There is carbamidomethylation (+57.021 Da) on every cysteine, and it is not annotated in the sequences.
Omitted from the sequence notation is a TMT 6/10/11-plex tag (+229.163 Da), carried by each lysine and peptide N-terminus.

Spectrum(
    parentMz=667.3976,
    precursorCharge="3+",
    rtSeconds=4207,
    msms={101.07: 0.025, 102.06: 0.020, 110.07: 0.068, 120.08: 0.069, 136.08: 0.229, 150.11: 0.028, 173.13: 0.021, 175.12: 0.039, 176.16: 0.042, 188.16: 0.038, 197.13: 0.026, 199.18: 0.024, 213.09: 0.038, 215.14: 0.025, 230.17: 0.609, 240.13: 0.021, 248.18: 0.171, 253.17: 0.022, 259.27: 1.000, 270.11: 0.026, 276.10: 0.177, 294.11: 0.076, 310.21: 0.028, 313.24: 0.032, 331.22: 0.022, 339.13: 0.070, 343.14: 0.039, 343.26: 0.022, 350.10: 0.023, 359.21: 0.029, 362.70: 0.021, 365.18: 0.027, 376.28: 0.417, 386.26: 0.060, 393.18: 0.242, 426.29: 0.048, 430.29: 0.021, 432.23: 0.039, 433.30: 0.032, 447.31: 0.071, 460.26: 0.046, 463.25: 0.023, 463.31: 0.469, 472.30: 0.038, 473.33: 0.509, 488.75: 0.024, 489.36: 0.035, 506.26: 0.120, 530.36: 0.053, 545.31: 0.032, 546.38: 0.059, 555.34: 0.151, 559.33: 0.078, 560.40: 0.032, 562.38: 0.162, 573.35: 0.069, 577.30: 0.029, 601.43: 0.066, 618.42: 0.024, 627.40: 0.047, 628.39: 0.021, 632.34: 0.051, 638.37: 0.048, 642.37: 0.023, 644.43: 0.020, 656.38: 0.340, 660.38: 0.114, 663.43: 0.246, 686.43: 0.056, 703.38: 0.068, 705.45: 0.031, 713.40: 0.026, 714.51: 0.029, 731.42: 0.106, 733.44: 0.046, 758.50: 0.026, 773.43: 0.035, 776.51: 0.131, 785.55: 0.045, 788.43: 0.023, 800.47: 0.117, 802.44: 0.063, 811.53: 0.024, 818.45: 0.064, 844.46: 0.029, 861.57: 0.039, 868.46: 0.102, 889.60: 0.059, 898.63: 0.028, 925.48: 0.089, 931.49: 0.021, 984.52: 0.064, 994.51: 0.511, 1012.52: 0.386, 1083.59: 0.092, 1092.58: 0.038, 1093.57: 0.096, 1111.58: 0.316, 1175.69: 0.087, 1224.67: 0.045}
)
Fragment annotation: 230.17 tag ion, 994.51 b8-H2O, 463.31 y2, 376.28 y1, 1012.52 b8, 656.38 b4, 1111.58 b9, 663.43 y4, 562.38 y3, 555.34 b3, 776.51 y5, 868.46 b6, 1093.57 b9-H2O, 1083.59 a9, 925.48 b7, 984.52 a8, 889.60 y6, 426.29 b2, 638.37 b4-H2O, 1224.67 b10, 270.11 int. PDG, 758.50 y5-H2O, 628.39 a4, 102.06 imm. E
Candidate peptides:
- PVETPDGSVILTVSK - 0.99
Mods: only the fixed ones | Molecular formula: C84[13C]8H156N18[15N]2O28 | Calculated monoisotopic mass: 1999.1607 Da | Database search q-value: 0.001

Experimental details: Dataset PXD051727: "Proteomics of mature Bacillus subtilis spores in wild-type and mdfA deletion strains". The sample was sourced from Bacillus subtilis PY79. Sample details: strain: PY79; material: mature spores; extract: high pH reversed-phase peptide fraction; fraction: 4. Proteins were proteolysed with trypsin. The peptides were measured on Orbitrap Fusion.